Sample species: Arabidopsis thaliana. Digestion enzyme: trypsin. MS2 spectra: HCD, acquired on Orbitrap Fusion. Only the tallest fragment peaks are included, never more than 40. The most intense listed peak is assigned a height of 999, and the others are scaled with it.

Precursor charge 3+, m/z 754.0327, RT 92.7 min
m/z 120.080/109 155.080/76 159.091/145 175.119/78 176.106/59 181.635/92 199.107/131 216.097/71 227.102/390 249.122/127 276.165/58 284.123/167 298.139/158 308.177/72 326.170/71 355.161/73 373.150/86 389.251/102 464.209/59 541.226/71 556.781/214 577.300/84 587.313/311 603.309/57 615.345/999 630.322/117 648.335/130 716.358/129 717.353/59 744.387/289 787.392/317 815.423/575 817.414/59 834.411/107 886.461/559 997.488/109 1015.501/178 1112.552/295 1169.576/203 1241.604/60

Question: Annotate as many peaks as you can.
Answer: 175.12 = y1 +R, 276.17 = y2 +T, 389.25 = y3 +I, 615.35 = y5 +PE, 308.18 = y5++, 744.39 = y6 +E, 815.42 = y7 +A, 886.46 = y8 +A, 1015.50 = y9 +E, 1112.55 = y10 +P, 556.78 = y10++, 1169.58 = y11 +G, 249.12 = b2 +FT, 464.21 = b4 +SQ, 577.30 = b5 +L, 648.34 = b6 +A, 834.41 = b7 +W, 997.49 = y9-H2O, 630.32 = b6-H2O, 155.08 = internal-GP, 199.11 = internal-PE-CO, 216.10 = internal-SQ, 227.10 = internal-PE, 284.12 = internal-GPE, 298.14 = internal-PEA, 355.16 = internal-AGPE, 373.15 = internal-WAD, 120.08 = immonium F, 159.09 = immonium W

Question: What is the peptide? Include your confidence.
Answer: FTSQLAWADAGPEAAEPEITR - 0.99

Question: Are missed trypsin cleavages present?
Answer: There are none.

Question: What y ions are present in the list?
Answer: y1, y2, y3, y5, y6, y7, y8, y9, y10 and y11.

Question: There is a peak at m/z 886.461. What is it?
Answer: At m/z 886.461: y8, corresponding to the last 8 residues (AAEPEITR), charge 1+.